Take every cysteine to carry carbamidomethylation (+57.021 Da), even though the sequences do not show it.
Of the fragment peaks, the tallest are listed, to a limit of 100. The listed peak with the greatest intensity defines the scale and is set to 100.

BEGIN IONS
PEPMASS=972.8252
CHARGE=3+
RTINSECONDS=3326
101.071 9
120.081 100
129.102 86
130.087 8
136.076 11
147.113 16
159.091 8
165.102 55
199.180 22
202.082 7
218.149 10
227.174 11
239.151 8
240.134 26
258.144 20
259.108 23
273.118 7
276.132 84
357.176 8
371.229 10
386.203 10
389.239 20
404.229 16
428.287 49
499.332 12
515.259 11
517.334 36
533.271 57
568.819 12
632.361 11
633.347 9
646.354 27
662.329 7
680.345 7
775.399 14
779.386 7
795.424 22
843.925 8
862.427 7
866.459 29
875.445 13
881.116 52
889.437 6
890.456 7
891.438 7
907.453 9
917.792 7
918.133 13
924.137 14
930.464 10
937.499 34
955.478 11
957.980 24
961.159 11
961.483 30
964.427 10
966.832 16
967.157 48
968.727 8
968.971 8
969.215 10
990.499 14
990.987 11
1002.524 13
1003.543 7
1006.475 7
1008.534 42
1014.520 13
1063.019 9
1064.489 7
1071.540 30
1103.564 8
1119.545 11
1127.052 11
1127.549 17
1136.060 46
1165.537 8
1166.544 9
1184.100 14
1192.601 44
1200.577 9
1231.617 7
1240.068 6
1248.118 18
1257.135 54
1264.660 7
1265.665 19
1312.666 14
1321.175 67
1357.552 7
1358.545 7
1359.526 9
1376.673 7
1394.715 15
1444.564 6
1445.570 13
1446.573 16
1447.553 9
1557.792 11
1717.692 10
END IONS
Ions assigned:
| m/z | ion |
|---|---|
| 147.11 | y1 +K |
| 389.24 | y3 +LE |
| 517.33 | y4 +K |
| 632.36 | y5 +D |
| 795.42 | y6 +Y |
| 866.46 | y7 +A |
| 937.50 | y8 +A |
| 1008.53 | y9 +A |
| 568.82 | y10++ +K |
| 1265.67 | y11 +E |
| 633.35 | y11++ |
| 1394.72 | y12 +E |
| 1557.79 | y13 +Y |
| 779.39 | y13++ |
| 907.45 | y15++ +QQ |
| 957.98 | y16++ +T |
| 1014.52 | y17++ +L |
| 1071.54 | y18++ +N |
| 1136.06 | y19++ +E |
| 1192.60 | y20++ +I |
| 1257.14 | y21++ +E |
| 881.12 | y22+++ +K |
| 276.13 | b2 +FQ |
| 404.23 | b3 +K |
| 533.27 | b4 +E |
| 646.35 | b5 +I |
| 775.40 | b6 +E |
| 889.44 | b7 +N |
| 1002.52 | b8 +L |
| 1103.56 | b9 +T |
| 1231.62 | b10 +Q |
| 680.35 | b11++ +Q |
| 990.50 | b16++ |
| 1200.58 | b20++ |
| 1321.18 | b22++ +KL |
| 129.10 | y1-H2O |
| 130.09 | y1-NH3 |
| 258.14 | y2-H2O |
| 371.23 | y3-H2O |
| 1063.02 | y18-NH3++ |
| 1127.05 | y19-H2O++ |
| 1127.55 | y19-NH3++ |
| 1184.10 | y20-NH3++ |
| 1248.12 | y21-H2O++ |
| 259.11 | b2-NH3 |
| 515.26 | b4-H2O |
| 1376.67 | b23-H2O++ |
| 966.83 | prec-H2O+++ |
| 967.16 | prec-NH3+++ |
| 357.18 | int IEN |
| 386.20 | int QKE |
| 101.07 | Q immonium |
| 120.08 | F immonium |
| 136.08 | Y immonium |
First choice: FQKEIENLTQQYEEKAAAYDKLEK
P(correct): 99%
Other candidates: none in contention
Modified residues: none
Formula: C130H202N32O44
Calculated mass: 2915.4553 Da
Mass error: -0.5 ppm
Explained intensity: 70%
Taxon: Homo sapiens
Residues the ladder does not order: F1-Q2

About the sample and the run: The sample was obtained from Homo sapiens. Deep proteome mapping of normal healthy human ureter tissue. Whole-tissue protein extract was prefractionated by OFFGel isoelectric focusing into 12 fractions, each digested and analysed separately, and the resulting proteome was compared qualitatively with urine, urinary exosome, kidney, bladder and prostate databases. Tissue homogenised in OFFGel buffer (urea, thiourea, DTT); 2 mg protein OFFGel fractionated (pH 3-10, 12 fractions); acetone precipitation, reduction, alkylation, trypsin digestion, stage-tip cleanup; 120 min acetonitrile gradient on Q Exactive, DDA. Recorded for this sample: run type: fraction series; material: ureter tissue; clinical group: healthy; extract: whole tissue protein extract, OFFGel isoelectric focusing prefractionation, tryptic digest; method: Q Exactive, 120 min reversed-phase gradient, DDA; fraction: OFFGel fraction 9. Cleavage enzyme: trypsin. Fragmentation mode: HCD.